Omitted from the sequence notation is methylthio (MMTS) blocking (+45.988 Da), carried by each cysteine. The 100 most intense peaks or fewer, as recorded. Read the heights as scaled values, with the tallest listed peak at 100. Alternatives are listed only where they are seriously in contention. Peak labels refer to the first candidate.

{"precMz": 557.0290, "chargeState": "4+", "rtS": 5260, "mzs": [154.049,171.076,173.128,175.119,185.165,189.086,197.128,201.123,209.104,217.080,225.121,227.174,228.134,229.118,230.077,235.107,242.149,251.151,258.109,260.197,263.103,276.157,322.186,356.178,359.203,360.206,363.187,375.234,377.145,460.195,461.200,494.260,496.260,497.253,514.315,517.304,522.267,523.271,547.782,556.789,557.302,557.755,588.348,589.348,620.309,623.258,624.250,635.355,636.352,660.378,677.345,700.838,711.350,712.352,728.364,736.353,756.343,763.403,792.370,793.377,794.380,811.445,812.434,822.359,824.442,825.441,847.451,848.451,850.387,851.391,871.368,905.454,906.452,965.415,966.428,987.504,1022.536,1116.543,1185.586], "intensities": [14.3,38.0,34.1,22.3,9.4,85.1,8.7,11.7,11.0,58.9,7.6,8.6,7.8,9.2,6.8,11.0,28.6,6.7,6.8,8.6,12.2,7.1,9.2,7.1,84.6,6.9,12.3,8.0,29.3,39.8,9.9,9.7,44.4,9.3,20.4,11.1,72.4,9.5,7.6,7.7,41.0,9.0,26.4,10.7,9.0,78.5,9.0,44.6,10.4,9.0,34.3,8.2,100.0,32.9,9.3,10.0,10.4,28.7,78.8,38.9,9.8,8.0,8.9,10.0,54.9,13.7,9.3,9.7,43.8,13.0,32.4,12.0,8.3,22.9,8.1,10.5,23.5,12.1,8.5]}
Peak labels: 175.119 y1, 359.203 y3, 496.260 y4, 711.350 y6, 356.178 y6++, 824.442 y7, 987.504 y8, 494.260 y8++, 1116.543 y9, 217.080 b2, 189.086 a2, 360.206 y3 M+1, 712.352 y6 M+1, 825.441 y7 M+1
Proposed peptide: SELQIHSSVQEYISQHPSR [90%]
Modified residues: none
Monoisotopic mass: 2224.0873 Da
Mass error: -0.2 ppm
Intensity explained: 31%
Cleavages seen: 8 of 18
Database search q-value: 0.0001
From protein: Eukaryotic translation initiation factor 2A (YGR054W, P53235)
Precursor neutral mass: 2224.087 Da

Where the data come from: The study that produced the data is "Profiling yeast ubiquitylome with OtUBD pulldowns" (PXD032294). Derived from Saccharomyces cerevisiae. Digestion: trypsin. The peptides were measured on Q Exactive.